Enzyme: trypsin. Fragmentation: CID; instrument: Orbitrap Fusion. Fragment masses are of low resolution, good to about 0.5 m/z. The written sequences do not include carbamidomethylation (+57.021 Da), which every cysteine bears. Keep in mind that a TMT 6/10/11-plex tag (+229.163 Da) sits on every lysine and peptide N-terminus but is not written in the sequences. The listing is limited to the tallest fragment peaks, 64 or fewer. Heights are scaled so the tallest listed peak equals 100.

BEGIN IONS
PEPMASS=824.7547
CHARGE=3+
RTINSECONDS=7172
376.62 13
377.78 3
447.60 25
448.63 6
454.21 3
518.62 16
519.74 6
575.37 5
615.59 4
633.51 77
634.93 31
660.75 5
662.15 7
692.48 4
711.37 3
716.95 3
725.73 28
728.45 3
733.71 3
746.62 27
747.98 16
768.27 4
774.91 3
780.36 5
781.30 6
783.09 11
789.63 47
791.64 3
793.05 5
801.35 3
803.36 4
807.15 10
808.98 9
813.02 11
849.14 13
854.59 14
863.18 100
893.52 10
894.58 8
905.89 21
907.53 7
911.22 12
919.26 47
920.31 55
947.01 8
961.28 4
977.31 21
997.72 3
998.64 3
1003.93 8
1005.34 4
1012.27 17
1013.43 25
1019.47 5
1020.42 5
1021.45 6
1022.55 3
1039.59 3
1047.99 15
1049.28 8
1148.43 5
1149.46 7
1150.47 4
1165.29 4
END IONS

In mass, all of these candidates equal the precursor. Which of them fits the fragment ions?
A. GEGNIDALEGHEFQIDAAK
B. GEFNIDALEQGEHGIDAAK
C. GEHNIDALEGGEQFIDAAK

C: GEHNIDALEGGEQFIDAAK.

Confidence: 0.90
Annotated peaks: 376.62: y_1+ | 377.78: y_1+ isotope | 447.60: y_2+ or y_6++ | 518.62: y_3+ | 519.74: y_3+ isotope | 615.59: y_4-H2O+ | 633.51: y_4+ or b_10++ | 662.15: b_11++ | 746.62: y_5+ | 789.63: y_13++ | 893.52: y_6+ | 920.31: b_15++ | 1049.28: b_18++